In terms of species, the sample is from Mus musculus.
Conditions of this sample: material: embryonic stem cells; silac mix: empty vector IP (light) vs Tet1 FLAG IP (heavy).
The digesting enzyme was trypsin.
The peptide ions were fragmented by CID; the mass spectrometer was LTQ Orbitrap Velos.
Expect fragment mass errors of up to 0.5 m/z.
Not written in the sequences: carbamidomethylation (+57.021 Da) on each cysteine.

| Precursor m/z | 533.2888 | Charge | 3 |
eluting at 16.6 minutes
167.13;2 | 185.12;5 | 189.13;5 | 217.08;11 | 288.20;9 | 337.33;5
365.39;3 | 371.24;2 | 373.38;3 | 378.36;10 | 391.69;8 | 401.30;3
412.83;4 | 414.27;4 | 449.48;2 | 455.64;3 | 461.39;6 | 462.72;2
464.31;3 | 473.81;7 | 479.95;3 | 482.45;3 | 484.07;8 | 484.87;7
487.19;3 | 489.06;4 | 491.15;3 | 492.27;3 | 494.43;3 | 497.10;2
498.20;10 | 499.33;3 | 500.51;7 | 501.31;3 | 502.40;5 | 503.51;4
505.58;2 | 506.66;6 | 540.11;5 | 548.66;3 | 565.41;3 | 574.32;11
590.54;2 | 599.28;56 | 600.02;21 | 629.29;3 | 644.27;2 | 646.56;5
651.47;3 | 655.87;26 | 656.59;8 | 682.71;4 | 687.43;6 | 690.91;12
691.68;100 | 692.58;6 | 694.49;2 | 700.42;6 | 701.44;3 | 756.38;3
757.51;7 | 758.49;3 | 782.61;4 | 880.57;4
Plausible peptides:
  SEAITQADK[+8.0142]PNNK[+8.0142]R[+10.0083] - 0.99
PTMs: a heavy SILAC label on K9, a heavy SILAC label on K13 and a heavy SILAC label on R14; Chemical formula: C46[13C]18H110N14[15N]8O24; Monoisotopic mass: 1596.8430 Da; Precursor mass error: +1.0 ppm; Bonds covered: 7 of 13; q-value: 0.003; Protein: Inhibitor of growth protein 1 (Ing1, Q9QXV3); Protein's organism: Mus musculus; Order taken from the database: S1-E2, Q6-D8, P10-K13
Labelled peaks: y1 (185.12), y5 (646.56), y6 (782.61), y6^2+ (391.69), y10^2+ (599.28), y11^2+ (655.87), y12^2+ (691.68), b2 (217.08), b3 (288.20), b4 (401.30), b5 (502.40), a2 (189.13)